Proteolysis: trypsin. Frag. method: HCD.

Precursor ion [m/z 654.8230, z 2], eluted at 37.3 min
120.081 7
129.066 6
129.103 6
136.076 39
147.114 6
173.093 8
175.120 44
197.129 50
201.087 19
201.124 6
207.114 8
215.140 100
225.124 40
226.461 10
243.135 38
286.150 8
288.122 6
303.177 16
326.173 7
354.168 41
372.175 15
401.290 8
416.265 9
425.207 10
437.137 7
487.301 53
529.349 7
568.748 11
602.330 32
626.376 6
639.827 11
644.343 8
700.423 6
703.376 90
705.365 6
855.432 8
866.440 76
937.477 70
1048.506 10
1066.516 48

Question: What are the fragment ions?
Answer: 175.120 [y1] | 303.177 [y2] | 416.265 [y3] | 487.301 [y4] | 602.330 [y5] | 703.376 [y6] | 866.440 [y7] | 937.477 [y8] | 1066.516 [y9] | 243.135 [b2] | 372.175 [b3] | 286.150 [y2-17] | 1048.506 [y9-18] | 225.124 [b2-18] | 354.168 [b3-18] | 425.207 [b4-18] | 215.140 [a2] | 173.093 [internal EA-28] | 201.087 [internal EA] | 288.122 [internal TDA] | 136.076 [immonium Y]

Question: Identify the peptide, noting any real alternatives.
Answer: ELEAYTDAIQR
Estimated probability: 99%

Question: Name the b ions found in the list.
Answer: b2 and b3.

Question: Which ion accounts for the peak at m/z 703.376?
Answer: The ion observed at m/z 703.376 is y6. It represents the last 6 residues (TDAIQR), charge 1+.